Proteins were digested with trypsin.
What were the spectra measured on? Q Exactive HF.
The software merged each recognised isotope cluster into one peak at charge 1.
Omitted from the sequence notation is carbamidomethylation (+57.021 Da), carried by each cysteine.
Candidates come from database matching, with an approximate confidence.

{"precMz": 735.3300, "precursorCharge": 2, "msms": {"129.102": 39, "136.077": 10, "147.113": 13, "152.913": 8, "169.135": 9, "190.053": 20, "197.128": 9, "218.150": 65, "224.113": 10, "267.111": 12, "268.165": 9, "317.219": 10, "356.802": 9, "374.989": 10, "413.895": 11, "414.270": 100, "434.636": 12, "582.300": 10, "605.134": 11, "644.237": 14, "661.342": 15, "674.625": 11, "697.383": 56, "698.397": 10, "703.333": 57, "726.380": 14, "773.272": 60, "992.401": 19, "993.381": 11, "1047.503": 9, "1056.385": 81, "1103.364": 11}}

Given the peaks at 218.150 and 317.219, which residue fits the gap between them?
The difference is 99.069, which corresponds to valine (V), residue mass 99.068.

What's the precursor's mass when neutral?
Neutral mass: 1468.645 Da; formula: (m/z − 1.00728) × 2.

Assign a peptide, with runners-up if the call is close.
(ac)-M(ox)ESTHEPADPVAK
Match confidence: 99%

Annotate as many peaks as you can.
129.102: y1-18, 147.113: y1, 169.135: int PV-28, 190.053: b1, 197.128: int PV, 218.150: y2, 267.111: int HE, 268.165: int PVA, 317.219: y3, 414.270: y4, 644.237: b5, 697.383: y7, 703.333: prec-64(2+), 773.272: b6, 992.401: b9-64, 1047.503: y10-17, 1056.385: b9

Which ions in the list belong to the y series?
y1, y2, y3, y4 and y7.

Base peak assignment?
m/z 414.270, ion y4, the last 4 residues (PVAK), charge 1+.

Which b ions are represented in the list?
b1, b5, b6 and b9.